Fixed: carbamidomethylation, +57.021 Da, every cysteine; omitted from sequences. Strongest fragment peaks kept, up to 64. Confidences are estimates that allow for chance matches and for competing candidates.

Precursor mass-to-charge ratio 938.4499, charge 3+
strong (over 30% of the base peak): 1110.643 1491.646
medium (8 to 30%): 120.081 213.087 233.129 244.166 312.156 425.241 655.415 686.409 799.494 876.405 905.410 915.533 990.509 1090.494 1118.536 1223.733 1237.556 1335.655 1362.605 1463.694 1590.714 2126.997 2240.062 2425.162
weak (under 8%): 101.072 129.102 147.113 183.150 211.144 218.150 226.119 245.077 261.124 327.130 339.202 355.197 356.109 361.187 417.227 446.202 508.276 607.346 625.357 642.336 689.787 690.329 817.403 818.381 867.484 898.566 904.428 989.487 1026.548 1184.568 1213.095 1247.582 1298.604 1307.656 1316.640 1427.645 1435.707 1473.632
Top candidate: AGPYGQIFRPDNFIFGQSGAGN[Deamidated]NWAK
ID confidence: 0.55
Lower-ranked matches: AGPYGQIFRPDNFIFGQSGAGNN[Deamidated]WAK (0.40)
The site of the modification is ambiguous.
Precursor neutral mass: 2812.328 Da
Peak labels for the leading candidate:
b13+ 1463.69
b9+ 990.51
y11+ 1090.49
y12+ 1237.56
imm. F 120.08
y22+ 2425.16
y19+ 2127.00
y9+ 905.41
y20+ 2240.06
b3+ 226.12
b18-H2O++ 989.49
b12+ 1316.64
y6+ 690.33
b5+ 446.20
y22++ 1213.10
a13+ 1435.71
b24++ 1298.60
a2+ 101.07
y2+ 218.15
y21++ 1184.57
b8-NH3+ 817.40
y8+ 818.38
y1-H2O+ 129.10
y1+ 147.11
internal PDN 327.13

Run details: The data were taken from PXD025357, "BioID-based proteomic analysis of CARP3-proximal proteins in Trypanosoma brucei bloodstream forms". The sample is from Trypanosoma brucei. Experimental condition: material: cells; time: bloodstream form. Proteins were cut into peptides with trypsin. MS instrument: Q Exactive. Multiply charged fragments may be listed at their singly charged m/z, since the data were charge-deconvoluted.